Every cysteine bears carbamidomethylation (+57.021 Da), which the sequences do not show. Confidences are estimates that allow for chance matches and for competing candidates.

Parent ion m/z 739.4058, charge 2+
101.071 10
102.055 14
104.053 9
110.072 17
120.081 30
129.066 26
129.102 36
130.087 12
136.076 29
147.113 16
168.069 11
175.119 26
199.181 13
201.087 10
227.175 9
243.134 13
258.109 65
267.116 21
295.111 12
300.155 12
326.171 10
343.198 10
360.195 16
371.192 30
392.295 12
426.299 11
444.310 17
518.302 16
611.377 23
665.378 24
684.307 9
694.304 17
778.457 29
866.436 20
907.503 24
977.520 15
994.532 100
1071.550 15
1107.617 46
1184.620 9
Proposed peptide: AGQ[+0.9840]LLSELFTNRK
Match confidence: 75%
Close rivals: AGQ[+0.9840]LISELFTNRK 25%
The sequence fits with Ile and with Leu.
Peak annotations under the best match:
ion	m/z
y1	147.113
y4	518.302
y5	665.378
y6	778.457
y7	907.503
y8	994.532
y9	1107.617
b2	129.066
b3	258.109
b4	371.192
y1-H2O	129.102
y1-NH3	130.087
a2	101.071
a4	343.198
internal LL-CO	199.181
internal LL	227.175
internal Q[+0.9840]L	243.134
internal GQ[+0.9840]L	300.155
Imm-E	102.055
Imm-F	120.081

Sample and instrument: The analysed material came from Homo sapiens. Conditions of this sample: material: liver tissue; method: LC-MS/MS, Q Exactive HF. Proteins were cut into peptides with trypsin. Fragmentation by HCD.